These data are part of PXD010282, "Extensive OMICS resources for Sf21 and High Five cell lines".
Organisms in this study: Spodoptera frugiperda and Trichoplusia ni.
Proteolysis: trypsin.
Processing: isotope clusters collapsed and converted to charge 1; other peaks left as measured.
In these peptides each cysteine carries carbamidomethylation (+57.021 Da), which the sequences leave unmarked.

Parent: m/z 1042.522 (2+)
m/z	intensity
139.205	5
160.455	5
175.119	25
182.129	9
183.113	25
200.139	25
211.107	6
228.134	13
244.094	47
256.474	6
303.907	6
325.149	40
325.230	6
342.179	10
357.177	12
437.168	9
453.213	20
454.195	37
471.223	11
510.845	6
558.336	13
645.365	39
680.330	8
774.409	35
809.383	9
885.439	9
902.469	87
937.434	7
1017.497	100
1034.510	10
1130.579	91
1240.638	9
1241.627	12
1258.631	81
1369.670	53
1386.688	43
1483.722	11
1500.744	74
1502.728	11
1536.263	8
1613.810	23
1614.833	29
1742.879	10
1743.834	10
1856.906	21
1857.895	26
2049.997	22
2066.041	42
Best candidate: QVNELNQQLDQESGNVLR (prob. 99%)
PTMs: none | Bond coverage: 13 of 17 | Taxon: Trichoplusia ni | Residues the ladder does not order: Q1-V2, G14-L17
Fragment matches: [(175.119, "y1"), (558.336, "y5"), (645.365, "y6"), (774.409, "y7"), (902.469, "y8"), (1017.497, "y9"), (1130.579, "y10"), (1258.631, "y11"), (1386.688, "y12"), (1500.744, "y13"), (1613.810, "y14"), (1742.879, "y15"), (1856.906, "y16"), (228.134, "b2"), (342.179, "b3"), (471.223, "b4"), (885.439, "y8-NH3"), (1240.638, "y11-H2O"), (1241.627, "y11-NH3"), (1369.670, "y12-NH3"), (1483.722, "y13-NH3"), (211.107, "b2-NH3"), (325.149, "b3-NH3"), (453.213, "b4-H2O"), (454.195, "b4-NH3"), (680.330, "b6-H2O"), (809.383, "b7-NH3"), (937.434, "b8-NH3"), (200.139, "a2"), (244.094, "int(NE)"), (357.177, "int(NEL)"), (1857.895, "y16+i")]